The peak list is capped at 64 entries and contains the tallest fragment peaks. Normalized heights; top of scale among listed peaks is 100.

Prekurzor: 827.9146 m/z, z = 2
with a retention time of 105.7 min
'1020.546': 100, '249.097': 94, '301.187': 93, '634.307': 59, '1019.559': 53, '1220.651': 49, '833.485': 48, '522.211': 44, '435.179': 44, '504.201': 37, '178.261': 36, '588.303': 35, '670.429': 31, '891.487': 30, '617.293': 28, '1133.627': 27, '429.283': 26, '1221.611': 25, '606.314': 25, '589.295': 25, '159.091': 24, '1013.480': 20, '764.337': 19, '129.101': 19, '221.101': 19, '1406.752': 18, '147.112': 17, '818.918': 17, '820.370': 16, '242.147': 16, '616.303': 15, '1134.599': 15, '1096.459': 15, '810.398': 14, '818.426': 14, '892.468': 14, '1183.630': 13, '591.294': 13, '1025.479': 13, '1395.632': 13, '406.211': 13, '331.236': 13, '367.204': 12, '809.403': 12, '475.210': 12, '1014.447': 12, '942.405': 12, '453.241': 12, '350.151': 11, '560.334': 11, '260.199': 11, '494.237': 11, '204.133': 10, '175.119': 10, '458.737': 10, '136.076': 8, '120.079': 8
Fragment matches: y1 (147.11) | y2 (260.20) | y3 (331.24) | y8 (891.49) | y9 (1020.55) | y10 (1133.63) | y11 (1220.65) | y12 (1406.75) | b2 (249.10) | b3 (435.18) | b4 (522.21) | b6 (764.34) | b12 (1395.63) | y1-H2O (129.10) | b4-H2O (504.20) | b5-H2O (617.29) | a2 (221.10) | precursor-H2O^2 (818.92) | imm(F) (120.08) | imm(W) (159.09)
Interpretation: [Gln->pyro-Glu]-QHWSIEFNALDALK
Confidence: very strong, 99%
Molecular formula: C77H111N19O22
Monoisotopic mass: 1653.8151 Da
Mass error: -0.3 ppm
Matched intensity: 44%
Measured neutral mass: 1653.815 Da
Residues the ladder does not order: Q1-H2, F7-D11

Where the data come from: Conditions of this sample: organism: Saccharomyces cerevisiae. Protein cleavage by trypsin. Which fragmentation method? HCD.